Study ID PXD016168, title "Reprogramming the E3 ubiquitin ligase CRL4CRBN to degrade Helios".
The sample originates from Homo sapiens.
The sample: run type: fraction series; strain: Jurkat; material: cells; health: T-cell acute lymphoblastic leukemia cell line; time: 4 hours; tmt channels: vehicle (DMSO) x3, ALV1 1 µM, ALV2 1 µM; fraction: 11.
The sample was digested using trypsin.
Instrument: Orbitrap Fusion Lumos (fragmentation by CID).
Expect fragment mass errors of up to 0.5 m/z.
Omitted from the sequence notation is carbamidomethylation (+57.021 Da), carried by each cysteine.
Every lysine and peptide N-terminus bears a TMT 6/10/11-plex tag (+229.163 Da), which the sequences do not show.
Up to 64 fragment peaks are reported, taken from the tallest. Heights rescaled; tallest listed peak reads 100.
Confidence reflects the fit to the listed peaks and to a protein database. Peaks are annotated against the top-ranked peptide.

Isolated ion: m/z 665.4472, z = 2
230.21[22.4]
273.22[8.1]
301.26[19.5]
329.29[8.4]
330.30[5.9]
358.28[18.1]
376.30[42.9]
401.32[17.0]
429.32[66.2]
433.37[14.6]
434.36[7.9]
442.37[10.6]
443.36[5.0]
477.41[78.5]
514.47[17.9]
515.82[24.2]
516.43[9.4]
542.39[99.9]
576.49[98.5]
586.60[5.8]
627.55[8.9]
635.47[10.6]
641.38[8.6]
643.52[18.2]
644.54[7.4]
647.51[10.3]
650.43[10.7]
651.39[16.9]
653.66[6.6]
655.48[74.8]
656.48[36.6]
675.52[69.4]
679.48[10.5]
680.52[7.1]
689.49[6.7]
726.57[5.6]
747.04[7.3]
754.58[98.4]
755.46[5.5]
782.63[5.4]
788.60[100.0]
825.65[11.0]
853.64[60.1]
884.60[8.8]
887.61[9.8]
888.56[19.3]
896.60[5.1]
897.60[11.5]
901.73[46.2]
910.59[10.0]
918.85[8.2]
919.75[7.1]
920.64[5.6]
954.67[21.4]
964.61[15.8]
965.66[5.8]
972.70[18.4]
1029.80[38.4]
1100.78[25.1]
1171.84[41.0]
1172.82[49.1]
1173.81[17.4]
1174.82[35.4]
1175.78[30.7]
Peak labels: 376.30 y1, 477.41 y2, 576.49 y3, 675.52 y4, 788.60 y5, 901.73 y6, 972.70 y7, 1029.80 y8, 301.26 b1, 358.28 b2, 429.32 b3, 542.39 b4, 655.48 b5, 754.58 b6, 853.64 b7, 954.67 b8, 329.29 y4-H2O^2, 442.37 y6-H2O^2, 273.22 a1, 401.32 a3, 726.57 a6, 825.65 a7, 755.46 b6 M+1
Potential peptides:
#1 AGAILVVTK (confident, 99%)
Mods: only the fixed ones; Elemental formula: C56[13C]8H114N12[15N]2O15; Theoretical neutral mass: 1328.8797 Da; Precursor error: +0.1 ppm; Share of listed intensity explained: 63%; Bond coverage: 8 of 8; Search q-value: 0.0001; From protein: Vacuolar fusion protein MON1 homolog B (MON1B, Q7L1V2); Protein positions: 499-507; Observed mass: 1328.880 Da